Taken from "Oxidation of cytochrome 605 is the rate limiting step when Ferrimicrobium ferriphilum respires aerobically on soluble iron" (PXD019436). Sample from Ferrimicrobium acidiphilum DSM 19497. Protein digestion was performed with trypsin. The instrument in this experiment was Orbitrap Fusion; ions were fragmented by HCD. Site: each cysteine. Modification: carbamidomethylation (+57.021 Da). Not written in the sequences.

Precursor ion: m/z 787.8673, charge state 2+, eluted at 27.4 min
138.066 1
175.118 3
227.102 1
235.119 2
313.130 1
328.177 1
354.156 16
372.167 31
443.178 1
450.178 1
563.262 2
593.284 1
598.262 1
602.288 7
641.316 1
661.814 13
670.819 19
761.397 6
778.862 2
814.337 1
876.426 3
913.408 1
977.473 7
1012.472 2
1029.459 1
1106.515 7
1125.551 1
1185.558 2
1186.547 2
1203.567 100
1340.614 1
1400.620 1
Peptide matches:
1. SFHPETDVVICDR [99%]
Mods: only the fixed ones | Theoretical neutral mass: 1573.7195 Da | Error: +0.4 ppm | Taxon: Ferrimicrobium acidiphilum
Fragment assignments:
- y10, 1203.567
- b3, 372.167
- y11++, 670.819
- b3-H2O, 354.156
- y11-H2O++, 661.814
- y8, 977.473
- y9, 1106.515
- y10++, 602.288
- y6, 761.397
- y7, 876.426
- y1, 175.118
- int(HP), 235.119
- y10-NH3, 1186.547
- y4, 563.262
- y10-H2O, 1185.558
- b9, 1012.472
- parent-H2O++, 778.862
- b8, 913.408
- y3, 450.178
- b12, 1400.620
- y10-H2O++, 593.284
- b7, 814.337
- b10, 1125.551
- b5, 598.262
- int(PE), 227.102
- int(PETD), 443.178
- int(PETDVV), 641.316
- y11, 1340.614